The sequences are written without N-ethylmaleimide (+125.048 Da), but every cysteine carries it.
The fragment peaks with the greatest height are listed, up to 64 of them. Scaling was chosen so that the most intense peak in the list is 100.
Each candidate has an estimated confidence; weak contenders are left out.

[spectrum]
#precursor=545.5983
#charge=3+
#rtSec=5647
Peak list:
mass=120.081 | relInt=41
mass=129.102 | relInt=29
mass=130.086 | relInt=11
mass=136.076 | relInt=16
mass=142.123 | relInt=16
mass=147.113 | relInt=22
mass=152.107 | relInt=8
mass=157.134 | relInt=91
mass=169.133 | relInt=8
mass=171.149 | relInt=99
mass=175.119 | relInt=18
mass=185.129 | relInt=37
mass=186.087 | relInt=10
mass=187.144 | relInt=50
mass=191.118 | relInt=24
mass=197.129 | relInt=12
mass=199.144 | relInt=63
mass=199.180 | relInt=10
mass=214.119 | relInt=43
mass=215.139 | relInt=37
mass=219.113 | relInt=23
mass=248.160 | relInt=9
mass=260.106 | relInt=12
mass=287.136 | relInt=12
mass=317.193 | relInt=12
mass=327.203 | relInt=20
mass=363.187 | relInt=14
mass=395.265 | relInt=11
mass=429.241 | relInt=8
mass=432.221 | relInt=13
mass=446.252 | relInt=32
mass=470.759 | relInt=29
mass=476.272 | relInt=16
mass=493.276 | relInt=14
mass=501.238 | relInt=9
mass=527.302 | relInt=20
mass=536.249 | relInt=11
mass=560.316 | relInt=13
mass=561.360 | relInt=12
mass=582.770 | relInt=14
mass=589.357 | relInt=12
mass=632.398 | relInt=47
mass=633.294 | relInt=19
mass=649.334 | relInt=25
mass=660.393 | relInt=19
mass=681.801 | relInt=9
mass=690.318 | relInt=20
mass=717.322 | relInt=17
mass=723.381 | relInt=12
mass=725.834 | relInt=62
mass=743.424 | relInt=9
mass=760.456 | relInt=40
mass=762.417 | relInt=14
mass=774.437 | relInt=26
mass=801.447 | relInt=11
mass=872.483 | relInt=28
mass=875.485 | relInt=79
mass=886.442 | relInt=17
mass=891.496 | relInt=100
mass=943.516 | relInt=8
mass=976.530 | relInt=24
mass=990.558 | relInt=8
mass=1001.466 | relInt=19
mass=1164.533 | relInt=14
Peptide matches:
* AIANTYDYYKDAAR: 99%
Modified residues: none; Chemical formula: C73H107N19O24; Calculated mass: 1633.7736 Da; Intensity explained: 27%; Neutral mass: 1633.773 Da
Annotated peaks: 136.076 [Imm-Y] | 157.134 [a2] | 175.119 [y1] | 185.129 [b2] | 287.136 [ANT internal] | 317.193 [y3] | 432.221 [y4] | 501.238 [y8 2+] | 560.316 [y5] | 582.770 [y9 2+] | 633.294 [y10 2+] | 681.801 [y11-NH3 2+] | 690.318 [y11 2+] | 717.322 [y12-NH3 2+] | 723.381 [y6] | 725.834 [y12 2+] | 886.442 [y7] | 1001.466 [y8] | 1164.533 [y9]
Looks chimeric with: LTTNALLTDK/2 at m/z 545.31, with 147.113 [y1] | 215.139 [b2] | 363.187 [y3] | 476.272 [y4] | 589.357 [y5] | 660.393 [y6] | 774.437 [y7] | 875.485 [y8] | 943.516 [b9] | 976.530 [y9]

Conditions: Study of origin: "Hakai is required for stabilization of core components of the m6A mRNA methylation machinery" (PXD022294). The sample under study is from Drosophila melanogaster. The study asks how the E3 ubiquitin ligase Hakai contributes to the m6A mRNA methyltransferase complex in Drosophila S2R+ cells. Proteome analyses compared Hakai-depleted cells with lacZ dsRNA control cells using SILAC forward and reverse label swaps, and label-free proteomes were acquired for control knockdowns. Recorded for this sample: strain: S2R+; material: cells; genotype: control knockdown (lacZ dsRNA). Enzyme used for proteolysis: trypsin. Measured on Q Exactive Plus (HCD).